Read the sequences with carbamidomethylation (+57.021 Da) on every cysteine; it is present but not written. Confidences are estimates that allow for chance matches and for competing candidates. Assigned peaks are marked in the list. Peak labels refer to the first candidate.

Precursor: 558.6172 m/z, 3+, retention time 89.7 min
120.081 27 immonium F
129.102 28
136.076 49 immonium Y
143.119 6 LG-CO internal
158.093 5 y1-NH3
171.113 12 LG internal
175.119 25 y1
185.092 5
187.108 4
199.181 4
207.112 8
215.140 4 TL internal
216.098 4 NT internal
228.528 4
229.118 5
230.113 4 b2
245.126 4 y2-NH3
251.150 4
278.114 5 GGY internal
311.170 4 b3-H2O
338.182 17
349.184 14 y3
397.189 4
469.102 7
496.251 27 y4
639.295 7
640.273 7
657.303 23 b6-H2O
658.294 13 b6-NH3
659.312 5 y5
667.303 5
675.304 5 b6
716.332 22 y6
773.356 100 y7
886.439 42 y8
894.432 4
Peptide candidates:
* QTVMNTLLGGYFSSR [almost certain]
Formula: C73H116N20O23S | Monoisotopic mass: 1672.8243 Da | Error: +3.3 ppm | Share of listed intensity explained: 78% | Cleavages seen: 9 of 14 | Protein: Peptidase, M16 (Pitrilysin) family (MXAN_1624, Q1DBU7) | Location: 307-321 | Protein's organism: Myxococcus xanthus | Observed mass: 1672.830 Da | Order not shown by the fragments: Q1-T2, V3-T6

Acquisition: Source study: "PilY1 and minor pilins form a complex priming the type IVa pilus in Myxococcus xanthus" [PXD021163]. Material from Myxococcus xanthus DK 1622 was analysed. Conditions of this sample: strain: DK1622 derivative. The peptides result from digestion with trypsin. Measurements were performed with Q Exactive as the instrument.